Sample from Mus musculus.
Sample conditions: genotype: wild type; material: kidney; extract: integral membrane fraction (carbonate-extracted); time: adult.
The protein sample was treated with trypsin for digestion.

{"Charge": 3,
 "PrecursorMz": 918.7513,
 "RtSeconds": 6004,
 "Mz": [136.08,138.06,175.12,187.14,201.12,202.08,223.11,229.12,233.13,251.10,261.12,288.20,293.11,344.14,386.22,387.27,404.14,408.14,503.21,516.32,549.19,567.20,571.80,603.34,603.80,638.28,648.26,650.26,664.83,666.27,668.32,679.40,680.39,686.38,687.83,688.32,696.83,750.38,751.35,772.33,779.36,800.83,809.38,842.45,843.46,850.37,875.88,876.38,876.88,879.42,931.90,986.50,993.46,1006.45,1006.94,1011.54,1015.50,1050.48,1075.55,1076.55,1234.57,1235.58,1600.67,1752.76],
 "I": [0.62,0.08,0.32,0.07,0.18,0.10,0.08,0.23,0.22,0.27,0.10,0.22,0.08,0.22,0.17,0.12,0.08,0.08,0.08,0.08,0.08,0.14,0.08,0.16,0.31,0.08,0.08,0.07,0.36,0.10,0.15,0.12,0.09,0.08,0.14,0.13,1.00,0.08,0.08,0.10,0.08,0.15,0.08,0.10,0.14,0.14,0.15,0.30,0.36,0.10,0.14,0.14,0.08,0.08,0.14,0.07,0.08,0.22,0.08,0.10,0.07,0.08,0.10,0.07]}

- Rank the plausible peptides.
  * YSNSDVIIYVGC[Trioxidation]GERGNEM[Oxidation]SEVLR	0.90

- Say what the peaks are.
  175.12 y1; 288.20 y2; 387.27 y3; 516.32 y4; 603.34 y5; 750.38 y6; 879.42 y7; 993.46 y8; 1050.48 y9; 603.80 y10++; 668.32 y11++; 696.83 y12++; 772.33 y13++; 1600.67 y14; 800.83 y14++; 850.37 y15++; 931.90 y16++; 251.10 b2; 567.20 b5; 666.27 b6; 779.36 b7; 686.38 y6-CH4SO; 571.80 y10-CH4SO++; 664.83 y12-CH4SO++; 687.83 y12-H2O++; 688.32 y12-NH3++; 549.19 b5-H2O; 648.26 b6-H2O; 223.11 a2; 638.28 a6; 201.12 EV-CO internal; 202.08 SN internal; 229.12 EV internal; 404.14 SNSD internal; 136.08 Imm-Y

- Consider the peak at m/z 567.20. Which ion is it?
  m/z 567.20 is b5: the first 5 residues (YSNSD), charge 1+.

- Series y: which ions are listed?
  y1, y2, y3, y4, y5, y6, y7, y8, y9, y10, y11, y12, y13, y14, y15 and y16.

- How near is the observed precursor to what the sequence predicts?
  Against the calculated m/z of 918.7497, the error is +1.7 ppm.